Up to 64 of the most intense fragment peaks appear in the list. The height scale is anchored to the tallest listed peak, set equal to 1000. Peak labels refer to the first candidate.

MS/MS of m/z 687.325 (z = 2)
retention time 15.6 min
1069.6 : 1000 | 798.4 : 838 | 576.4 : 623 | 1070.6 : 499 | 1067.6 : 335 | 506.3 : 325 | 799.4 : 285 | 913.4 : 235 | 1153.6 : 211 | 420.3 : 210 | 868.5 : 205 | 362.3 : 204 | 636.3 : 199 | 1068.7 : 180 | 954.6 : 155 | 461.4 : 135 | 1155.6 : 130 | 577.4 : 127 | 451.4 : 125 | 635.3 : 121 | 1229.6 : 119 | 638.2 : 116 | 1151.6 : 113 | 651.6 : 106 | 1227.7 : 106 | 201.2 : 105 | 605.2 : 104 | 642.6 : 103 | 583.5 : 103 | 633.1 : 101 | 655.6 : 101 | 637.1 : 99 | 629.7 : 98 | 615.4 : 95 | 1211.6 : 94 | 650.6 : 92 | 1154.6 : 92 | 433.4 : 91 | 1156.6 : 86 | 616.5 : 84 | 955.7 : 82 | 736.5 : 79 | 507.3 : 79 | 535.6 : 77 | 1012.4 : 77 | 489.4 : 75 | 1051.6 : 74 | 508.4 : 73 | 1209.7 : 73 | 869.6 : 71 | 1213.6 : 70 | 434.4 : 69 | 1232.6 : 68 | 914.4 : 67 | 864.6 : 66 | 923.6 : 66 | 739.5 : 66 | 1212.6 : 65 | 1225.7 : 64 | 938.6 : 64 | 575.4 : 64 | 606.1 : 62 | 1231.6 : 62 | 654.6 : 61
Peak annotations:
506.3 → y5
635.3 → y6 +E
798.4 → y7 +Y
913.4 → y8 +D
1012.4 → y9 +V
362.3 → b1 +[iTRAQ8plex]-G
461.4 → b2 +V
576.4 → b3 +D
739.5 → b4 +Y
868.5 → b5 +E
433.4 → a2
507.3 → y5+i
577.4 → b3+i
799.4 → y7+i
869.6 → b5+i
914.4 → y8+i
Interpretation: [iTRAQ8plex]-GVDYEGGGC[Carbamidomethyl]R (confidence 98%)
Calculated monoisotopic mass: 1372.6348 Da; Bonds covered: 5 of 9; Protein: Multifunctional procollagen lysine hydroxylase and glycosyltransferase LH3 (Plod3, Q5U367); Measured neutral mass: 1372.635 Da; Stretches of unproven order: G6-R10

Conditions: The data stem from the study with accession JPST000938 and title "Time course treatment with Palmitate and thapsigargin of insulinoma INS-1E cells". This sample is of Rattus rattus origin. Conditions of this sample: material: INS-1E insulinoma cells; strain: INS-1E. Digestion protease: trypsin. How were the spectra acquired? On LTQ Orbitrap Velos, using CID. Expect fragment mass errors of up to 0.5 m/z.